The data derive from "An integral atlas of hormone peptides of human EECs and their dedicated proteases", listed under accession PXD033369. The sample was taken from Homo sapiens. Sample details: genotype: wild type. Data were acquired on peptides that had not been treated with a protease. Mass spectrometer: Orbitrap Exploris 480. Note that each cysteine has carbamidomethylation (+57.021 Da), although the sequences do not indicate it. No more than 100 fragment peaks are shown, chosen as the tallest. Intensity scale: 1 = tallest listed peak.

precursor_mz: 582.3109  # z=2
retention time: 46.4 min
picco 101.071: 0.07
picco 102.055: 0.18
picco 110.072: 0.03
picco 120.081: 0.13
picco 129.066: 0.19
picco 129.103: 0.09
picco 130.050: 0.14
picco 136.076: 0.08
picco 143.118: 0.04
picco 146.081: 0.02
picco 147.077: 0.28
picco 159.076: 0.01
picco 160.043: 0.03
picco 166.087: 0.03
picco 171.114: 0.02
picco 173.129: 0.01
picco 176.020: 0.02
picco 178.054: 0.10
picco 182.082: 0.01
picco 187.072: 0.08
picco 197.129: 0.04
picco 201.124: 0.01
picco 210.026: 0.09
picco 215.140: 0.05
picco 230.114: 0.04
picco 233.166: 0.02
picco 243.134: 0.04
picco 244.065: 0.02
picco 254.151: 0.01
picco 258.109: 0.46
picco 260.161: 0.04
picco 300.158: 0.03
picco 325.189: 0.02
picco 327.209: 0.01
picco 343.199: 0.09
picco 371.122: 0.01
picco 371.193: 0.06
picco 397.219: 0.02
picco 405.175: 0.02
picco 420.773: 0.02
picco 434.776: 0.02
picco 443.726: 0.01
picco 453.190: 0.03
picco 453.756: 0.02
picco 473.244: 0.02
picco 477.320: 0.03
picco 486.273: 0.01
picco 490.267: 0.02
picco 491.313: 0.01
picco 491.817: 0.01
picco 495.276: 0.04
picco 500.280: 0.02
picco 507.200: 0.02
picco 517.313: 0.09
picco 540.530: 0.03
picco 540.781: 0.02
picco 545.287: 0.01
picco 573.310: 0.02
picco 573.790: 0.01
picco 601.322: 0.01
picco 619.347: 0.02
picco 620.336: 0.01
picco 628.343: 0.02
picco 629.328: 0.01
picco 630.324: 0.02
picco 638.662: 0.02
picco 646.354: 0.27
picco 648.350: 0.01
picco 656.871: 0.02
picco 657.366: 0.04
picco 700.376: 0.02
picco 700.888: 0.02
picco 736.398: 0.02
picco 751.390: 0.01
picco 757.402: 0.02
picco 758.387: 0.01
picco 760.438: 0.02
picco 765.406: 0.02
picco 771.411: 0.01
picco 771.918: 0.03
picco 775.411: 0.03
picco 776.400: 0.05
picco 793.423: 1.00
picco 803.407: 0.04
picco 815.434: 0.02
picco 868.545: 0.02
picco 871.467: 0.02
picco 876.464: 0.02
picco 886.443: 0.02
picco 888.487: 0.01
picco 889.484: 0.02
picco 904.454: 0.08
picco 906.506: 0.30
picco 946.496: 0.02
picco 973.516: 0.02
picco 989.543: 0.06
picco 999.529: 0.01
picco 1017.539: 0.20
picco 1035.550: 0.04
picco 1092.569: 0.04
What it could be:
1. AGEIFERTLQ | 99%
Elemental formula: C51H82N14O17
Precursor error: +7.7 ppm
Share of listed intensity explained: 75%
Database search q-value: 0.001
Source protein: Peroxidasin homolog (PXDN, Q92626)
Position in protein: 675-684
Organism: Homo sapiens
Precursor neutral mass: 1162.607 Da
Identified fragments: 101.071 = a2+; 102.055 = imm(E); 120.081 = imm(F); 129.066 = b2+; 130.050 = y1-NH3+; 147.077 = y1+; 159.076 = int GE-CO; 187.072 = int GE; 197.129 = int TL-H2O; 215.140 = int TL; 230.114 = a3+; 243.134 = y2-NH3+; 258.109 = b3+; 260.161 = y2+; 300.158 = int GEI; 343.199 = y3-H2O+; 371.193 = b4+; 397.219 = y6++; 443.726 = b8-H2O++; 453.756 = y7++; 500.280 = y4-NH3+; 517.313 = y4+; 573.790 = precursor-NH3++; 628.343 = y5-H2O+; 629.328 = y5-NH3+; 646.354 = y5+; 775.411 = y6-H2O+; 776.400 = y6-NH3+; 793.423 = y6+; 803.407 = b7+; 876.464 = a8+; 886.443 = b8-H2O+; 889.484 = y7-NH3+; 904.454 = b8+; 906.506 = y7+; 989.543 = a9+; 999.529 = b9-H2O+; 1017.539 = b9+; 1035.550 = y8+; 1092.569 = y9+